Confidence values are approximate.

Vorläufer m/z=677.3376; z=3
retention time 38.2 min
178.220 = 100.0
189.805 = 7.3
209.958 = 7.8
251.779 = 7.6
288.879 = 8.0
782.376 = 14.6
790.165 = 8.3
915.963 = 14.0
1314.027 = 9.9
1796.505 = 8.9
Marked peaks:
mz,ion
782.376,y(12) 2+
915.963,y(15) 2+
Peptide call: AQGPLPNQHSLK[+114.0429]GM[+15.9949]EHR [60%]
Neutral mass: 2028.991 Da

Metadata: Origin (species): Homo sapiens. Conditions of this sample: strain: HEK293T; material: cells; genotype: mysterin RING finger mutant (H4014N) overexpression; extract: K-ε-GG ubiquitin remnant peptide enrichment. Cleavage enzyme: trypsin. The instrument was Orbitrap Fusion Lumos, and the fragmentation method was HCD.